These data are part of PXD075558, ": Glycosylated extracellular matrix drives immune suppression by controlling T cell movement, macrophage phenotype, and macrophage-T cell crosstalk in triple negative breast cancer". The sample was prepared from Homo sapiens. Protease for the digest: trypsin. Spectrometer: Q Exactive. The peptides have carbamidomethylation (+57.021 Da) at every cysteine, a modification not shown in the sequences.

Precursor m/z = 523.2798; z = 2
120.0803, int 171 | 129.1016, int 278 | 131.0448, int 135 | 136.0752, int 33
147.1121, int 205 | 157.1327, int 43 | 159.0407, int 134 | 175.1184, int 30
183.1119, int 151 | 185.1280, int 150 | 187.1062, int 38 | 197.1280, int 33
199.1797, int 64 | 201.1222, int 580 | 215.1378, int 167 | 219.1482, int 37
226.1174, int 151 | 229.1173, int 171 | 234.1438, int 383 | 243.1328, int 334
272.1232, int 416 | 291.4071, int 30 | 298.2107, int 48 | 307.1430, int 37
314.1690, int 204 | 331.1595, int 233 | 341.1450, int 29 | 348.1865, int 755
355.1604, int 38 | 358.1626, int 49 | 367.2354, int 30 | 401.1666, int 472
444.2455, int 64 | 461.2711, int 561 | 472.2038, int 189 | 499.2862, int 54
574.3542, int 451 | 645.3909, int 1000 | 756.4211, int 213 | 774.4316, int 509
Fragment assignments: y1 at 147.1121; y2 at 234.1438; y3 at 348.1865; y4 at 461.2711; y5 at 574.3542; y6 at 645.3909; y7 at 774.4316; b1 at 159.0407; b2 at 272.1232; b3 at 401.1666; b4 at 472.2038; y1-H2O at 129.1016; y3-NH3 at 331.1595; y4-NH3 at 444.2455; y7-H2O at 756.4211; a1 at 131.0448; internal-AL-CO at 157.1327; internal-AL at 185.1280; internal-LE-CO at 215.1378; internal-LE at 243.1328; internal-ALL at 298.2107; internal-LEA at 314.1690
Peptide: (+43.01)-DLEALLNSK
How sure: highly likely
PTMs: carbamylation on the N-terminus; Mass error: -0.1 ppm; Share of listed intensity explained: 80%; Bond coverage: 8 of 8; Source protein: Prelamin-A/C (LMNA, P02545); Location: 136-144; Neutral mass: 1044.545 Da; Residues whose order the peaks leave open: none